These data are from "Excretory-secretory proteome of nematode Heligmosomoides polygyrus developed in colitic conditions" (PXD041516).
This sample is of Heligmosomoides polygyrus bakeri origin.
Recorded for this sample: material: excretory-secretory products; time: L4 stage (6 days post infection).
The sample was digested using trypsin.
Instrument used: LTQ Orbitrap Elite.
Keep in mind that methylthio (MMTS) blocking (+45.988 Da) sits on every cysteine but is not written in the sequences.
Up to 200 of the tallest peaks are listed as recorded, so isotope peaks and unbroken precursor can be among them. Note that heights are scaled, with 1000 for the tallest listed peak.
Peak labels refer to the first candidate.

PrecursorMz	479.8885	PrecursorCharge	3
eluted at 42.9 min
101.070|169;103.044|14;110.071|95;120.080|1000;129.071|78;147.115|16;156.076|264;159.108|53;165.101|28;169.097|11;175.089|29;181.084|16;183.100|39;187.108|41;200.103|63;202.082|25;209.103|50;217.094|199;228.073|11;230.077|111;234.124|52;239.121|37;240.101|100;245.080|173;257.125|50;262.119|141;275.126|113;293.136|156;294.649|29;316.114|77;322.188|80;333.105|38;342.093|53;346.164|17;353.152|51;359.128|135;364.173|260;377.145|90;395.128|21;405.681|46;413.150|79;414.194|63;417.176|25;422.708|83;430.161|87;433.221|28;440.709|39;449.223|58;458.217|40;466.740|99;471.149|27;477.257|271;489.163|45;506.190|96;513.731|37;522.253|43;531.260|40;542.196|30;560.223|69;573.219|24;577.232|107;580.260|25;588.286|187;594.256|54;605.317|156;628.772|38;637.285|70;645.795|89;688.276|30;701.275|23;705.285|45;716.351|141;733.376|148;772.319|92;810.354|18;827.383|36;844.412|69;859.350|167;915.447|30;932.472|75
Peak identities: {"156.076": "y1", "293.136": "y2", "364.173": "y3", "477.257": "y4", "605.317": "y5", "733.376": "y6", "932.472": "y8", "466.740": "y8++", "531.260": "y9++", "645.795": "y11++", "262.119": "b2", "377.145": "b3", "506.190": "b4", "577.232": "b5", "705.285": "b6", "275.126": "y2-H2O", "346.164": "y3-H2O", "588.286": "y5-NH3", "294.649": "y5-NH3++", "716.351": "y6-NH3", "844.412": "y7-NH3", "422.708": "y7-NH3++", "915.447": "y8-NH3", "522.253": "y9-H2O++", "580.260": "y10-NH3++", "637.285": "y11-NH3++", "489.163": "b4-NH3", "234.124": "a2", "200.103": "int. AQ", "202.082": "int. ND-CO", "209.103": "int. AH", "230.077": "int. ND", "257.125": "int. QQ", "316.114": "int. DEA", "322.188": "int. LAH", "430.161": "int. NDEA", "101.070": "imm Q", "110.071": "imm H", "120.080": "imm F"}
Proposed peptide: FNDEAQQQLAHH
Match probability: 0.99
Bond coverage: 11 of 11
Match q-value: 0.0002
From protein: Myoglobin-1 (myb-1, G3C8V8)
Protein's organism: Heligmosomoides polygyrus
Cleavage: one end was not made by the enzyme
Residues the ladder does not order: none